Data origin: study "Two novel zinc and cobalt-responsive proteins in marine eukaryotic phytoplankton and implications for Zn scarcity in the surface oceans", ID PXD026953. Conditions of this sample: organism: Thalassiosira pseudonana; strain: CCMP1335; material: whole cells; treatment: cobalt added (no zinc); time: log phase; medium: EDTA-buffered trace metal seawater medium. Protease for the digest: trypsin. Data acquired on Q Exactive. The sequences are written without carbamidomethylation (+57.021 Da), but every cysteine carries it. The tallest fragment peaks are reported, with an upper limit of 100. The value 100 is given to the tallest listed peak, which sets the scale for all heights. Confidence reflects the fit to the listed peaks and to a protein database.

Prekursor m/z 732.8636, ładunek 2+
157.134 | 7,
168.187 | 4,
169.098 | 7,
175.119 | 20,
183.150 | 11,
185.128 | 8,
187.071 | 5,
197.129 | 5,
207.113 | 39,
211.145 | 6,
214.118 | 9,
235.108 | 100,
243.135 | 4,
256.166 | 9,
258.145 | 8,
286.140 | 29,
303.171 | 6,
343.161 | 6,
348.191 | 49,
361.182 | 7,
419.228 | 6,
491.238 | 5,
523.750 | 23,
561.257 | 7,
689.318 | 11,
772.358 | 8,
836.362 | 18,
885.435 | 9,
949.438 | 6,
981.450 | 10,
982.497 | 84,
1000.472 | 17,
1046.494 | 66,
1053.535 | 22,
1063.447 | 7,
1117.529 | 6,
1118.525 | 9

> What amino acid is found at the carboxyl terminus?
R, arginine.

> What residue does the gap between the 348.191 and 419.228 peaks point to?
Measured gap 71.037 versus residue mass 71.037: a match to alanine (A).

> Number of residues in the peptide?
13 residues long.

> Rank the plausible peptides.
YALAPLM[Oxidation]QAEADR
Estimated probability: 99%

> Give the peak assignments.
internal-AL-CO 157.134; internal-AP 169.098; y1 175.119; internal-PL-CO 183.150; internal-AL 185.128; internal-AD 187.071; a2 207.113; internal-PL 211.145; b2 235.108; internal-ALA 256.166; b3 348.191; y3 361.182; b4 419.228; y9^2 523.750; y5 561.257; y6 689.318; y7-CH4SO 772.358; y7 836.362; y8-CH4SO 885.435; y8 949.438; y9-CH4SO 982.497; y9 1046.494; y10-CH4SO 1053.535; y10 1117.529

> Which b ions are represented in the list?
b2, b3 and b4.

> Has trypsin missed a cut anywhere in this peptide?
Count: 0.

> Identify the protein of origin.
NADH dehydrogenase [ubiquinone] 1 alpha subcomplex subunit 13 (THAPSDRAFT_38261, B8LD94, Thalassiosira pseudonana), residues 73 to 85.